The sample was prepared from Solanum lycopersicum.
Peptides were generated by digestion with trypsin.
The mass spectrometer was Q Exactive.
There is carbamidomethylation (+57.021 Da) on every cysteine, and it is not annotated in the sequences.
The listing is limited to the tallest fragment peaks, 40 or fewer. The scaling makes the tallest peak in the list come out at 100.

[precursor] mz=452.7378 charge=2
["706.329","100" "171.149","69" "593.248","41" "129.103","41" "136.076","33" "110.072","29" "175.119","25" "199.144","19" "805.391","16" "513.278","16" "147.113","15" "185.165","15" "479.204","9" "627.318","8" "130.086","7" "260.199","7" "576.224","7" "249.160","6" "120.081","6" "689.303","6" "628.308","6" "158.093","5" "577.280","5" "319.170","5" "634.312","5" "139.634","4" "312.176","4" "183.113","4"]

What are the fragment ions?
* 175.119 = y1
* 319.170 = y3
* 479.204 = y4
* 593.248 = y5
* 706.329 = y6
* 805.391 = y7
* 199.144 = b2
* 158.093 = y1-NH3
* 576.224 = y5-NH3
* 689.303 = y6-NH3
* 171.149 = a2

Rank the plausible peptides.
{"VVLNCSGR": "99%"}

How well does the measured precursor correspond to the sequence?
m/z (calc) = 452.7371; error = +1.6 ppm.

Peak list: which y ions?
y1, y3, y4, y5, y6 and y7.

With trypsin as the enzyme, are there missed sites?
The peptide contains none.

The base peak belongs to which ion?
m/z 706.329 corresponds to y6, i.e. the last 6 residues (LNCSGR), charge 1+.